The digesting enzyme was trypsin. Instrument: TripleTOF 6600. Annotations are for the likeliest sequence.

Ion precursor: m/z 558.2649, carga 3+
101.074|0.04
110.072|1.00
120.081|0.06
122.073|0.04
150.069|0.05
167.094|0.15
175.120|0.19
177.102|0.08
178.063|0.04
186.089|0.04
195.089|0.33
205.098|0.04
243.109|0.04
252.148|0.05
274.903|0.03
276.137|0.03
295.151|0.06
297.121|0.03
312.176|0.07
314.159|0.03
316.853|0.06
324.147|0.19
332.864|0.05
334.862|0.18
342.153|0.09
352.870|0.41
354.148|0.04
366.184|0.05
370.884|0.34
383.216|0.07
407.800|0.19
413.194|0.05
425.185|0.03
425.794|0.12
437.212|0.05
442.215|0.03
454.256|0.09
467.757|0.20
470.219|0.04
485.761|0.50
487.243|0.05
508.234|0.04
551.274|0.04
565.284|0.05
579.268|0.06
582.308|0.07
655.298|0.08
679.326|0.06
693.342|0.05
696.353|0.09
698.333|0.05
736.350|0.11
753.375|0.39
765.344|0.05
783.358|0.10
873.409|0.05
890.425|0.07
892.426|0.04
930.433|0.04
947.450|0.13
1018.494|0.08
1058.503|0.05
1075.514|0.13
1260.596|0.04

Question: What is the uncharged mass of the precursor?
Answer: 1671.773 Da; that is (m/z − 1.00728) times 3.

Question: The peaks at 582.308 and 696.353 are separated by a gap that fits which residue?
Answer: It works out to 114.045, which fits asparagine (N) (residue mass 114.043).

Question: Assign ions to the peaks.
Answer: y1 175.120; y2 312.176; y3 383.216; y4 454.256; y5 582.308; y6 696.353; y7 753.375; y8 890.425; y9 947.450; y10 1018.494; y11 1075.514; y13 1260.596; b2 195.089; b3 342.153; b4 413.194; b5 470.219; b7 655.298; b9 783.358; y2-NH3 295.151; y3-NH3 366.184; y5-NH3 565.284; y6-NH3 679.326; y7-NH3 736.350; y8-NH3 873.409; y8-NH3++ 437.212; y9-NH3 930.433; y11-NH3 1058.503; b3-H2O 324.147; b9-H2O 765.344; a2 167.094; a3 314.159; internal GF-CO 177.102; internal GQ 186.089; internal GF 205.098; internal NQ 243.109; internal GFA 276.137; imm H 110.072; imm F 120.081

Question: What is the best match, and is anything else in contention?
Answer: HGFAGQGAGHGNQAAHR (confident)

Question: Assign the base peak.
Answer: m/z 110.072 is assigned as imm H, that is, the immonium ion of histidine.

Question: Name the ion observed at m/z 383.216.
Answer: m/z 383.216 = y3; the last 3 residues (AHR), charge 1+.

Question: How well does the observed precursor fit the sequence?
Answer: Error +0.1 ppm vs. calculated m/z 558.2648.